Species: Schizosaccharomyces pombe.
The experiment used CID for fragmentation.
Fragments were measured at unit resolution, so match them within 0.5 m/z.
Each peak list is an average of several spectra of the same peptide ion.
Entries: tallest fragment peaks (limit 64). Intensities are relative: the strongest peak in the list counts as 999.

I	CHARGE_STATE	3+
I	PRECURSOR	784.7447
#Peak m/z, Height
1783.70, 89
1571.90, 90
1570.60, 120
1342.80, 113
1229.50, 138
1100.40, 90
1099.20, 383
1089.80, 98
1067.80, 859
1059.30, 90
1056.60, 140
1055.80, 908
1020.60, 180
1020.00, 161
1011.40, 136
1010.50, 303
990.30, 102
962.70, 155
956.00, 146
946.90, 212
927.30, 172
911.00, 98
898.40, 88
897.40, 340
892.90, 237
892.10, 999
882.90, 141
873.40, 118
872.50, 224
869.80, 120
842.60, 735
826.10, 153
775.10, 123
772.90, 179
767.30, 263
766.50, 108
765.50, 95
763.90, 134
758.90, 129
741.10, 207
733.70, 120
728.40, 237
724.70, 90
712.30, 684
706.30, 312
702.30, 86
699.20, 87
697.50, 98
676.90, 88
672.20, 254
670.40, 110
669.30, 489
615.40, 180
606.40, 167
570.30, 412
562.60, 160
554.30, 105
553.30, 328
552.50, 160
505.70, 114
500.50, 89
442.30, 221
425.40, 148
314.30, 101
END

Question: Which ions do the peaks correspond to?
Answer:
mz,ion
314.30,y3
442.30,y4
570.30,y5
669.30,y6
897.40,y8
1010.50,y9
505.70,y9 2+
562.60,y10 2+
741.10,y13 2+
826.10,y15 2+
869.80,y16 2+
927.30,y17 2+
962.70,y18 2+
1067.80,y20 2+
500.50,b5
702.30,b7
872.50,b9
1229.50,b12
1342.80,b13
672.20,b13 2+
728.40,b14 2+
842.60,b16 2+
892.10,b17 2+
956.00,b18 2+
1020.00,b19 2+
1055.80,b20 2+
1099.20,b21 2+
553.30,y5-NH3
765.50,y7-NH3
606.40,b12-H2O 2+
615.40,b6 or b12 2+
554.30,y5-NH3 13C
670.40,y6 13C
873.40,b9 13C
898.40,y8 13C
1011.40,y9 13C

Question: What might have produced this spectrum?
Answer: AFPLADSGLTQQILDLVQQASH
Estimated confidence: secure

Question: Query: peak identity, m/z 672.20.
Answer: The identity of the m/z 672.20 peak is b13 2+: the first 13 residues (AFPLADSGLTQQI), charge 2+.